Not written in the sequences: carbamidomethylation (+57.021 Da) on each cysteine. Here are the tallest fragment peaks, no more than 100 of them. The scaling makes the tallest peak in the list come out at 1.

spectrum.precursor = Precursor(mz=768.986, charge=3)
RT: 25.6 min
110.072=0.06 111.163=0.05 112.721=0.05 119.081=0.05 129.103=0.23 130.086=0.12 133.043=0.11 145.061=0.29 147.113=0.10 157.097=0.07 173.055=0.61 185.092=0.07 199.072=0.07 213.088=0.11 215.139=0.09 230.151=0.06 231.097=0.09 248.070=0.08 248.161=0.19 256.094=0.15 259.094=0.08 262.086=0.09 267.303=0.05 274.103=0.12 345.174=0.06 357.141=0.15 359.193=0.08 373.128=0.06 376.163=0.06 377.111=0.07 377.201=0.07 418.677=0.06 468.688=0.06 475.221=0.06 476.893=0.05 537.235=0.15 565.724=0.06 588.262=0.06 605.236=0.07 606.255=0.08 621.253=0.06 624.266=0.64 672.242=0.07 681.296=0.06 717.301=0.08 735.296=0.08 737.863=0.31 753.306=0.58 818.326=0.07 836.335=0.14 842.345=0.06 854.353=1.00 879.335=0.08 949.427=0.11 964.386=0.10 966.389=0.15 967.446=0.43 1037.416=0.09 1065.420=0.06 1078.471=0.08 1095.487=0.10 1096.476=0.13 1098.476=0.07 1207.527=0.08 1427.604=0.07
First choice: (carb)-ETTCSKESNEELTESCETK
Match confidence: probable, 90%
Modifications: carbamylation on the N-terminus
Matched intensity: 79%
Cleavages seen: 13 of 18
Taxon: Homo sapiens
Observed mass: 2303.936 Da
Order not shown by the fragments: T3-E7, N9-E10
Peak identities: y7 at 854.353; y5 at 624.266; b1 at 173.055; y6 at 753.306; y8 at 967.446; a1 at 145.061; y1-H2O at 129.103; y2 at 248.161; b2-H2O at 256.094; y4 at 537.235; b3-H2O at 357.141; b8 at 966.389; y7-H2O at 836.335; y9 at 1096.476; b2 at 274.103; y1-NH3 at 130.086; internal TE-H2O at 213.088; Imm-C(cam) at 133.043; y8-H2O at 949.427; y1 at 147.113; internal TC at 262.086; internal TE at 231.097; internal LT at 215.139; y5-H2O at 606.255; y6-H2O at 735.296; internal CS at 248.070; b12-H2O^2 at 717.301; y10-H2O at 1207.527; internal EE at 259.094; b7 at 879.335; y9-H2O at 1078.471; y3-H2O at 359.193; y3 at 377.201; b10^2 at 605.236; internal ESC at 377.111; y8-H2O^2 at 475.221; internal CSK at 376.163; y7-H2O^2 at 418.677; y2-H2O at 230.151; internal SKE at 345.174

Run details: This one is from Homo sapiens. Sample conditions: material: urine; method: Orbitrap Exploris 480, FAIMS 3 compensation voltages, 180 min gradient. Proteolysis was carried out with trypsin. The fragmentation method was HCD.